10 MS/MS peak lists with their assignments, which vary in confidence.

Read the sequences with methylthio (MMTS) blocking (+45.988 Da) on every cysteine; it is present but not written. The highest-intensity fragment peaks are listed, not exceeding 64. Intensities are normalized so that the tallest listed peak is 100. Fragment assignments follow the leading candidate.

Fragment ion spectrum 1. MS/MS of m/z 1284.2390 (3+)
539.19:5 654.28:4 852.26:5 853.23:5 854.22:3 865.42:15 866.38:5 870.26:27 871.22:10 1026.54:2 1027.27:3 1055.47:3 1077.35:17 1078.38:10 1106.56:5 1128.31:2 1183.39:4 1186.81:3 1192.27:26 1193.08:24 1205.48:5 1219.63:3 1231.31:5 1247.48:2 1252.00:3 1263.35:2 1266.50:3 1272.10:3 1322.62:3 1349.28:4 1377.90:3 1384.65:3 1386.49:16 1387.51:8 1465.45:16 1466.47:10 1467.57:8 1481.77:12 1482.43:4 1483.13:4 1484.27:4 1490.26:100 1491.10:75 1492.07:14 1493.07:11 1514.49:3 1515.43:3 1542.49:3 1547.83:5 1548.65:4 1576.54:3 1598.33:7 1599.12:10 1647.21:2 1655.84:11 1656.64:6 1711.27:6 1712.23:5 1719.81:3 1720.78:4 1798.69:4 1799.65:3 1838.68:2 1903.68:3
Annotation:
- y26^2, 1490.26
- b8, 870.26
- y9, 1077.35
- y12, 1465.45
- b25^2, 1386.49
- y7, 865.42
- y12+i, 1466.47
- y9+i, 1078.38
- b8+i, 871.22
- b29^2, 1599.12
- y7+i, 866.38
- b8-H2O, 852.26
- y27^2, 1547.83
- y9^2, 539.19
- y18^2, 1106.56
- y10, 1205.48
- y23^2, 1349.28
- y24^2, 1384.65
- b24^2, 1322.62
- b12-H2O, 1263.35
Best match: STN[+0.9840]HQDADPNAEGEAVREEGFQPYQPDVNSNYIR via the M+2 peak (prob. 0.70); STNHQ[+0.9840]DADPNAEGEAVREEGFQPYQPDVNSNYIR via the M+2 peak (prob. 0.15)
Protein match: Uncharacterized protein (BEMITA_LOCUS6367, A0A9P0CBI9)

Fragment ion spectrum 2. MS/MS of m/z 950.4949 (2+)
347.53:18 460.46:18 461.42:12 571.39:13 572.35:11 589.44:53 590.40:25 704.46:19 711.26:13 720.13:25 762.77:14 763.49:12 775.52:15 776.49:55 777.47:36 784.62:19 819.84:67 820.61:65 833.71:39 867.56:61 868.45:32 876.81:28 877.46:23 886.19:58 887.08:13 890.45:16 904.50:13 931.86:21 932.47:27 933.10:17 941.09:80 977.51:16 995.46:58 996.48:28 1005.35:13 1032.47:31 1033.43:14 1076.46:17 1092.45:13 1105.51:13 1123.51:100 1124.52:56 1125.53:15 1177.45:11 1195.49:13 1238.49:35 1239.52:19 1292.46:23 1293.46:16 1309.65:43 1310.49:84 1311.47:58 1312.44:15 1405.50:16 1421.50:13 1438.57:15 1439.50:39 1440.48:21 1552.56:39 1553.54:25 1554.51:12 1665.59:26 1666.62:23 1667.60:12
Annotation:
- y9, 1123.51
- b11, 1310.49
- parent-H2O^2, 941.09
- y14^2, 819.84
- y7 or y15-H2O^2, 867.56
- y8, 995.46
- b11+i, 1311.47
- y9+i, 1124.52
- b7, 776.49
- y5, 589.44
- y11, 1309.65
- b12, 1439.50
- b13, 1552.56
- b7+i, 777.47
- y10, 1238.49
- b9, 1032.47
- b15^2 or y15^2, 876.81
- y8+i, 996.48
- b14, 1665.59
- b13+i, 1553.54
- y5+i, 590.40
- y12^2 or b12^2, 720.13
- b14+i, 1666.62
- b11-H2O or y11-NH3, 1292.46
- b12+i, 1440.48
- y6, 704.46
- y13^2, 784.62
- y10+i, 1239.52
- y4, 460.46
- y8-H2O, 977.51
- y12, 1438.57
- b9+i, 1033.43
- b12-H2O or y12-NH3, 1421.50
- b8, 904.50
- b10, 1195.49
- y9-H2O, 1105.51
- b10-H2O, 1177.45
Best match: FLAEEADKKYDEILSK via the M+1 peak (prob. 0.99)
Calculated mass: 1897.9673 Da | Explained intensity: 70%

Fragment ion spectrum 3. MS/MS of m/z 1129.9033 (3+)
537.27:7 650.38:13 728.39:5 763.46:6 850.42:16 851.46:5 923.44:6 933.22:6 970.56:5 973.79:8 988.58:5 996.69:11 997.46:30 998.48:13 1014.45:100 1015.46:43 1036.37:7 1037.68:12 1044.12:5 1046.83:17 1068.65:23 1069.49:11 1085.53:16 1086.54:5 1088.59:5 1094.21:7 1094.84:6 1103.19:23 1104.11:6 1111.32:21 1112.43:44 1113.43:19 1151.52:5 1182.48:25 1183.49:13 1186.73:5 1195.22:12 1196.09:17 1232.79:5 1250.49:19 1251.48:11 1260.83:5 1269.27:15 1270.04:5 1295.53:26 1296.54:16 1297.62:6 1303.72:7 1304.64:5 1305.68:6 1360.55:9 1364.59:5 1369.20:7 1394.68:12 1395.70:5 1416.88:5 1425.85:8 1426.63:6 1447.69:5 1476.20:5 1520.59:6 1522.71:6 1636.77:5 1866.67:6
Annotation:
- y9, 997.46
- y12, 1295.53
- y11, 1182.48
- b22^2, 1103.19
- y10, 1068.65
- b12, 1250.49
- b21^2, 1046.83
- y12+i, 1296.54
- y8, 850.42
- b25^2, 1269.27
- y6, 650.38
- y9+i, 998.48
- y11+i, 1183.49
- b21-H2O^2, 1037.68
- y13, 1394.68
- b20^2, 996.69
- b12+i, 1251.48
- y10+i, 1069.49
- b27-H2O^2 or b27-NH3^2, 1360.55
- b28^2, 1425.85
- b10, 1036.37
- y5, 537.27
- b26-H2O^2, 1303.72
- b27^2, 1369.20
- b9, 923.44
- b16, 1520.59
- y7, 763.46
- y14, 1522.71
- b19^2, 933.22
- b11, 1151.52
- b29^2, 1476.20
- y8+i, 851.46
- y24^2, 1232.79
- b14, 1364.59
- y15, 1636.77
- y13+i, 1395.70
Best match: LHGGEPANFLDVGGGVTENQVLNAFSILTSDSK via the M+1 peak (prob. 0.98)
Calculated mass: 3385.6790 Da | Explained intensity: 52% | Protein match: Succinate--CoA ligase [GDP-forming] subunit beta, mitochondrial (BEMITA_LOCUS2141, A0A9P0A1W0)

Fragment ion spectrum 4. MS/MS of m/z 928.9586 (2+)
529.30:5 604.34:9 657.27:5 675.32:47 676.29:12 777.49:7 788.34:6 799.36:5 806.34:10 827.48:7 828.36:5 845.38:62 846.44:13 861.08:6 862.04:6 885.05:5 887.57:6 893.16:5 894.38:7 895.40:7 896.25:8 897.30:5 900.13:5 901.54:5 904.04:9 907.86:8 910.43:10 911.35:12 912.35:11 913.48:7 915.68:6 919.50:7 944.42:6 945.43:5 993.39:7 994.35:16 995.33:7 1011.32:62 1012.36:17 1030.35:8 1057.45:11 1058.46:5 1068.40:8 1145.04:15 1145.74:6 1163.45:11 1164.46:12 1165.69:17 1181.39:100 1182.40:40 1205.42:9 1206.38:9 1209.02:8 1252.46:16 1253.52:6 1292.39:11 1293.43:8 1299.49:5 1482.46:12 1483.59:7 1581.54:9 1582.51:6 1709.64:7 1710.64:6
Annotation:
- b10, 1181.39
- b8, 1011.32
- y8, 845.38
- y6, 675.32
- b10+i, 1182.40
- b8+i, 1012.36
- b8-NH3, 994.35
- b11, 1252.46
- y8+i, 846.44
- y6+i, 676.29
- b10-NH3, 1164.46
- b13, 1482.46
- b10-H2O, 1163.45
- y10, 1057.45
- b14, 1581.54
- y5, 604.34
- b9, 1068.40
- b7-H2O, 894.38
- b15, 1709.64
- b8-H2O, 993.39
- b8-NH3+i, 995.33
- parent-H2O^2, 919.50
- b13+i, 1483.59
- y9, 944.42
- b11+i, 1253.52
- b15+i, 1710.64
- b14+i, 1582.51
- y7, 788.34
- y6-H2O, 657.27
- y10+i, 1058.46
- y12, 1299.49
- b6, 799.36
Best match: TEYYNQLVGIATEVQQ via the M+1 peak (prob. 0.99)
Calculated mass: 1854.9000 Da | Explained intensity: 69% | Protein match: NAD(P)-binding domain-containing protein (BEMITA_LOCUS3700, A0A9P0A4I5)

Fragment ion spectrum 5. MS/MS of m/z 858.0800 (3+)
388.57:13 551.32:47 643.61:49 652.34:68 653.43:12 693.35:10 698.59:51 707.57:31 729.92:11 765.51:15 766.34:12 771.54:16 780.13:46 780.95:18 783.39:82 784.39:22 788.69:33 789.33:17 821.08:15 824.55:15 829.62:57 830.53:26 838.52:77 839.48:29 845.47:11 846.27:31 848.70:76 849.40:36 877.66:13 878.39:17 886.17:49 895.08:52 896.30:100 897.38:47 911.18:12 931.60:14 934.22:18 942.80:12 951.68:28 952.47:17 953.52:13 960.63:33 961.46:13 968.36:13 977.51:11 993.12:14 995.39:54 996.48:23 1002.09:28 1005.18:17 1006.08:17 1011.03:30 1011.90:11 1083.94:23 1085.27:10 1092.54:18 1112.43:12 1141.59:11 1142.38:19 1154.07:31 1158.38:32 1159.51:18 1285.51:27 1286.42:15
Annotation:
- y7, 896.30
- y6, 783.39
- b13^2, 838.52
- y5, 652.34
- y8, 995.39
- b14^2, 895.08
- y7+i, 897.38
- y4, 551.32
- b15^2, 960.63
- b12^2, 788.69
- y9, 1158.38
- b11^2, 707.57
- y18^2, 1154.07
- b16^2, 1011.03
- b16-H2O^2, 1002.09
- y8+i, 996.48
- y6+i, 784.39
- b18^2, 1142.38
- b17^2, 1092.54
- y9+i, 1159.51
- y7-H2O, 878.39
- y5+i, 653.43
- y8-H2O, 977.51
- y11^2, 729.92
Best match: TYPLHMQQNNWYVLMTYVNR via the M+1 peak (prob. 0.98)
Calculated mass: 2570.2199 Da | Explained intensity: 50% | Protein match: Vitellogenin (V9HZ11)

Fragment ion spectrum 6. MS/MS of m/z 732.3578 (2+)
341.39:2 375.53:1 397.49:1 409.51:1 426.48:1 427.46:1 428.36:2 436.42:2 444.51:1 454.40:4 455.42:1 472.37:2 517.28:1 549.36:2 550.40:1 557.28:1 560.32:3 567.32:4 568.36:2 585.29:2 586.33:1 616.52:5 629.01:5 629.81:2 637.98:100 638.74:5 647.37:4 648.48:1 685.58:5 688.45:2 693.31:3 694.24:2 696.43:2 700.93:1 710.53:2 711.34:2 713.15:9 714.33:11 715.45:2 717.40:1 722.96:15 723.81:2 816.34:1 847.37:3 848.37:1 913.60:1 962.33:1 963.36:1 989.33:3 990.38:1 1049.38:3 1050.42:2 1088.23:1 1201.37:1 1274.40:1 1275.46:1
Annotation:
- y12^2, 637.98
- parent-H2O^2, 722.96
- y6, 647.37
- y5, 560.32
- y10, 1049.38
- y8, 847.37
- y10+i, 1050.42
- y6+i, 648.48
- y8+i, 848.37
Best match: STPQSDLSSGQISR via the M+1 peak (prob. 0.99)
Calculated mass: 1461.7059 Da | Explained intensity: 55% | Protein match: Microtubule-associated protein futsch (BEMITA_LOCUS7537, A0A9P0C8R0)

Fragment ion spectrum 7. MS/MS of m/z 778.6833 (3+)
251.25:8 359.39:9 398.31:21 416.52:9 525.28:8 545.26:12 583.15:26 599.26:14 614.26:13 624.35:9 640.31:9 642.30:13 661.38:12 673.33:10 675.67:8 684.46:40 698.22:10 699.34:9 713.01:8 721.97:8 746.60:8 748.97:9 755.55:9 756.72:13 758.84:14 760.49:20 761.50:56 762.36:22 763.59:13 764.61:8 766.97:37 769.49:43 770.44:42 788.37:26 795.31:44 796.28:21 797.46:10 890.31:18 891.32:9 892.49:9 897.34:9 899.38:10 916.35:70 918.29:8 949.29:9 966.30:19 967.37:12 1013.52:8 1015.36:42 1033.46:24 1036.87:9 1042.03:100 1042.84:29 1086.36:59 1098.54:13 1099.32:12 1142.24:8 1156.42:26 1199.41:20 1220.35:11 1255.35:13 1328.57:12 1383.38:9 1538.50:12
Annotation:
- y18^2, 1042.03
- y7, 795.31
- b13^2, 769.49
- b11^2, 684.46
- y5, 583.15
- y3 or y7^2, 398.31
- y7+i, 796.28
- y9, 966.30
- b7, 890.31
- b5, 599.26
- y11^2, 614.26
- y19^2, 1098.54
- y9+i, 967.37
- b13, 1538.50
- b10, 1220.35
- y6, 698.22
- y9-NH3 or a8, 949.29
- b7+i, 891.32
- b18^2, 1036.87
- b12^2, 713.01
- y17^2, 1013.52
- b2, 251.25
Best match: HLGYQYQSENFGNPN[+0.9840]GQHNK via the M+1 peak (prob. 0.85); other (prob. 0.15)
Calculated mass: 2332.0257 Da | Explained intensity: 38%

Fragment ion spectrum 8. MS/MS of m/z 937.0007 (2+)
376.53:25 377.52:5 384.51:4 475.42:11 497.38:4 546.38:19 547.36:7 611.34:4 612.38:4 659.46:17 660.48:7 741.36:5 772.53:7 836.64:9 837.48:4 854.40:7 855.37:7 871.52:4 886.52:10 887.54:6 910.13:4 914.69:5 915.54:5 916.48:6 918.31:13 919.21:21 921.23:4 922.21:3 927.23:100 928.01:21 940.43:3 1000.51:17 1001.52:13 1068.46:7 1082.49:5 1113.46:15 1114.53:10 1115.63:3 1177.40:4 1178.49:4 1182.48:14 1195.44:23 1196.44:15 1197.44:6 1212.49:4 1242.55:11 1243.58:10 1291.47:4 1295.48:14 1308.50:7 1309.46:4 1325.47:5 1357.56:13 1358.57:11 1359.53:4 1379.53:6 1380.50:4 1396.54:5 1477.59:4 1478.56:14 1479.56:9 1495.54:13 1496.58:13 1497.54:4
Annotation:
- parent-H2O^2, 927.23
- b12-NH3, 1195.44
- y5, 546.38
- y9, 1000.51
- y6, 659.46
- b12-NH3+i, 1196.44
- y10, 1113.46
- b15, 1495.54
- y9+i, 1001.52
- y12, 1357.56
- b15+i, 1496.58
- y11, 1242.55
- y4, 475.42
- y12+i, 1358.57
- y10+i, 1114.53
- y8, 886.52
- y11+i, 1243.58
- y16^2, 836.64
- y6+i, 660.48
- b13-NH3, 1308.50
- y7, 772.53
- y5+i, 547.36
- b9-NH3, 854.40
- b14-NH3, 1379.53
- y8+i, 887.54
- b11-NH3, 1082.49
- b13, 1325.47
- b8-NH3, 741.36
- b14, 1396.54
- b14-NH3+i, 1380.50
- b13-NH3+i, 1309.46
- b6-NH3, 497.38
- b7-H2O, 611.34
- b9, 871.52
- b15-H2O, 1477.59
- b12, 1212.49
Best match: QASGGLDELNNILAVTQK via the M+2 peak (prob. 0.98)
Calculated mass: 1869.9796 Da | Explained intensity: 66% | Protein match: Uncharacterized protein (BEMITA_LOCUS4422, A0A9P0EZ38)

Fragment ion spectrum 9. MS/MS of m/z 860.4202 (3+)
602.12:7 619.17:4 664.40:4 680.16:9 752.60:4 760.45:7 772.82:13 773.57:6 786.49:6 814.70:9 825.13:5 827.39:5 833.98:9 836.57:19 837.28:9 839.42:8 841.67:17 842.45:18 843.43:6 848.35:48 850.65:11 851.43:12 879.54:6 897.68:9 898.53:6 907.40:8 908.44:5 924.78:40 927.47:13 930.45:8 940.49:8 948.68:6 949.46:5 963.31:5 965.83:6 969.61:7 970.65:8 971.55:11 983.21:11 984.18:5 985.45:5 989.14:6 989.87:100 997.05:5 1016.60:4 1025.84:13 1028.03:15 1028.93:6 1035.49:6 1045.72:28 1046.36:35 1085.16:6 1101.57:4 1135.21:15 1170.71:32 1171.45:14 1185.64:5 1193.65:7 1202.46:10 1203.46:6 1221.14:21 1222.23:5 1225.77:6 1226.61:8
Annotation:
- y22^2, 1170.71
- y23^2, 1221.14
- b16^2, 836.57
- y16^2, 841.67
- y19^2 or b20-H2O^2, 1028.03
- y21^2, 1135.21
- y15^2, 772.82
- y7, 850.65
- y18^2, 971.55
- y11 or b23^2, 1202.46
- b8, 897.68
- y23^3, 814.70
- y8, 907.40
- b8+i, 898.53
- y8+i, 908.44
- y11-NH3, 1185.64
- y6, 664.40
- y10, 1101.57
Best match: HTATIIFLHGLGDTGHGWASAMER via the M+1 peak (prob. 0.99)
Calculated mass: 2577.2547 Da | Explained intensity: 28% | Protein match: palmitoyl-protein hydrolase (BEMITA_LOCUS916, A0A9N9ZZL9)

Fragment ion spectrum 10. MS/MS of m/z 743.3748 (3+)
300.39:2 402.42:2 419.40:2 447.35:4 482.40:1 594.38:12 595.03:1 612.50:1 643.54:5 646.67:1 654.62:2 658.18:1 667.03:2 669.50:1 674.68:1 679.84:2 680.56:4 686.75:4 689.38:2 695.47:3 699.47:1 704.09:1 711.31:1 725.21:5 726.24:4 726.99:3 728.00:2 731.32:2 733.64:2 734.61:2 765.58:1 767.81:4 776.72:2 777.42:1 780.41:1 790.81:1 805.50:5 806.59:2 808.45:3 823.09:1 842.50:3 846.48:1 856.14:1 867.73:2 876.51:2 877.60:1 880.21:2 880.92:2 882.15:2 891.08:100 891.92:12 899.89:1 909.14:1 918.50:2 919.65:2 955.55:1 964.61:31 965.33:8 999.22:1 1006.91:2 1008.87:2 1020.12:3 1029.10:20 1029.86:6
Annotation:
- y16^2, 891.08
- y17^2, 964.61
- y18^2, 1029.10
- y16^3, 594.38
- y7, 805.50
- b4, 447.35
- y18-H2O^2, 1020.12
- y15^2, 842.50
- y8, 876.51
- y7+i, 806.59
- y8+i, 877.60
Best match: GIEFPMTDLDTMAPILTPHK via the M+1 peak (prob. 0.99)
Calculated mass: 2226.1065 Da | Explained intensity: 59% | Protein match: TOM1-like protein 2 (BEMITA_LOCUS1834, A0A9P0EZS1)

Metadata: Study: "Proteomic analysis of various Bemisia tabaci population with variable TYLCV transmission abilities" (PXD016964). The specimen is from Bemisia tabaci. Adults ground in liquid nitrogen, TCA-acetone precipitation, urea solubilisation, DTT reduction, MMTS blocking, trypsin digestion, SPE desalting; nanoLC C18 on LTQ Orbitrap Velos, top-10 DDA, triplicate injections with blanks. Sample details: material: whole adult insects; medium: cotton seedlings. enzyme=trypsin. Measurements were performed with LTQ Orbitrap Velos as the instrument. Fragment masses are of low resolution, good to about 0.5 m/z.